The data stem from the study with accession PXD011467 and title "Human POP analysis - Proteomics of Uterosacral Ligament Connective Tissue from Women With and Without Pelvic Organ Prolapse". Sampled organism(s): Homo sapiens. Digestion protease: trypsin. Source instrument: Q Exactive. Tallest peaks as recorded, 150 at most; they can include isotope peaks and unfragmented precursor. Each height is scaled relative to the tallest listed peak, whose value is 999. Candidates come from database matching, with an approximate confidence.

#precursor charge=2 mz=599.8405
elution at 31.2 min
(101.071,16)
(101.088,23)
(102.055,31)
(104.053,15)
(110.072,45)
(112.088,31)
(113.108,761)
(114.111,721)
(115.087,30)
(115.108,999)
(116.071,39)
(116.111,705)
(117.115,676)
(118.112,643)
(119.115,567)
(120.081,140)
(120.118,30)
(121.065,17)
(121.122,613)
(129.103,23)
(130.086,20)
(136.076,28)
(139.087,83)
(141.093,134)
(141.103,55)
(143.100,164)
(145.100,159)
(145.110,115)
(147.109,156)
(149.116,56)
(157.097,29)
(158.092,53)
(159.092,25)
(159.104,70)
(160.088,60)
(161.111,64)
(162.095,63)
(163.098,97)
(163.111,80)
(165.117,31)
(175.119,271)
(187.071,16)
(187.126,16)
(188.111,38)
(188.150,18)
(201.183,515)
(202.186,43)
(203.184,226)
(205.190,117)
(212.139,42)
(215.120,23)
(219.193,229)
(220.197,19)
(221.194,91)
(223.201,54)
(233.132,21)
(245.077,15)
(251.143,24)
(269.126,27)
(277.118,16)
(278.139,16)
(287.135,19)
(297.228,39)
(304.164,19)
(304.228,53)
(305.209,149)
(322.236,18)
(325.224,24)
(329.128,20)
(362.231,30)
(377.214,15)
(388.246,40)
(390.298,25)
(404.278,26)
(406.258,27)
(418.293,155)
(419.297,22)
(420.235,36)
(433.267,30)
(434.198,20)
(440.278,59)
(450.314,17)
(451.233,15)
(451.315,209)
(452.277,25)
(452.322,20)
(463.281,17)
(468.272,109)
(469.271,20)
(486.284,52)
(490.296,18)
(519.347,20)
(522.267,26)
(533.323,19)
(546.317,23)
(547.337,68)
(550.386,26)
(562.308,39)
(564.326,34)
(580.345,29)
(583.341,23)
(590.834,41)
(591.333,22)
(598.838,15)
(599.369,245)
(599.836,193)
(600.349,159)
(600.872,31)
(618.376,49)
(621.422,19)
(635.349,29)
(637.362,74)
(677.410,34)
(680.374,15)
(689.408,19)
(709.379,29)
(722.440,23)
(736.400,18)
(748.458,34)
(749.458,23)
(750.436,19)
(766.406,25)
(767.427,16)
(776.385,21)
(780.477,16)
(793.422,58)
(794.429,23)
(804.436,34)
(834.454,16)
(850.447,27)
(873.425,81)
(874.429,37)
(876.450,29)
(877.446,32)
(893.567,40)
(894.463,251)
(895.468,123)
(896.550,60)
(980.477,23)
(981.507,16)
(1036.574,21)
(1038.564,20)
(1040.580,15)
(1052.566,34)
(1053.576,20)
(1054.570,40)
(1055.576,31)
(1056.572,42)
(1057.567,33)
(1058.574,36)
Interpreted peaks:
mz,ion
115.108,reporter ion
113.108,reporter ion
114.111,reporter ion
116.111,reporter ion
117.115,reporter ion
118.112,reporter ion
121.122,reporter ion
119.115,reporter ion
175.119,y1
599.836,parent++
793.422,y7
158.092,y1-NH3
590.834,parent-H2O++
677.410,b4
748.458,b5
564.326,b3
112.088,imm(R-NH3)
102.055,imm(E)
120.118,reporter ion
635.349,y5
406.258,b1
522.267,y4
794.429,y7 M+1
546.317,b3-H2O
749.458,b5 M+1
591.333,parent-H2O++ M+1
776.385,y7-NH3
434.198,y3-NH3
287.135,y2-NH3
304.164,y2
736.400,y6
463.281,b2
451.233,y3
Top hit: (itraq8)-TGTLAFER
Posterior probability: 90%
Formula: C46[13C]7H87N14[15N]O16; Monoisotopic mass: 1197.6660 Da; Error: +0.3 ppm; Taxon: Homo sapiens; Observed mass: 1197.666 Da